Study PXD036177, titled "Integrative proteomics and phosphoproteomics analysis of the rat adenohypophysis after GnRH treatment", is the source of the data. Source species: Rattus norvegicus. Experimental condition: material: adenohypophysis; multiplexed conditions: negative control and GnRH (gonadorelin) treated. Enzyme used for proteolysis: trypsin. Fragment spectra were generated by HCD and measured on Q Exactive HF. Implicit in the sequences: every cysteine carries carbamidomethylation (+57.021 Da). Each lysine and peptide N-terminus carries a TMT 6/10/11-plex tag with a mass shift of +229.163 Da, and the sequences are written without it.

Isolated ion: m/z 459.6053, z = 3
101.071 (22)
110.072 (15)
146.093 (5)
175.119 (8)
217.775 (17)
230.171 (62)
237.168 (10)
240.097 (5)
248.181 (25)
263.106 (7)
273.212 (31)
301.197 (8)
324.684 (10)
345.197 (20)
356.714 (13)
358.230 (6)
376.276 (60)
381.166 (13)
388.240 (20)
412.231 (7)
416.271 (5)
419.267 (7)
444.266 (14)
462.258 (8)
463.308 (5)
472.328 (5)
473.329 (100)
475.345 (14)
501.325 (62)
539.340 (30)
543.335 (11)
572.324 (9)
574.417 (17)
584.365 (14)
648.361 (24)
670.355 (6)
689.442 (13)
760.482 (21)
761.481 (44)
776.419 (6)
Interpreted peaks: y1 +K = 376.276 | y2 +P = 473.329 | y2++ = 237.168 | y3++ +Q = 301.197 | b2 +SA = 388.240 | b3 +L = 501.325 | b4 +M(+15.99) = 648.361 | b5 +Q = 776.419 | y3-NH3 = 584.365 | y4-NH3++ = 356.714 | immonium Q = 101.071 | intact tag = 230.171
Ranking: {"SALM(+15.99)QQPK": "99%"}
Modified residues: oxidation on M4
Monoisotopic mass: 1375.7899 Da
Precursor mass error: +3.0 ppm
Matched intensity: 51%
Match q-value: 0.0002
From protein: Peptidylglycine alpha-amidating monooxygenase (Pam, P14925)
Order not shown by the fragments: S1-A2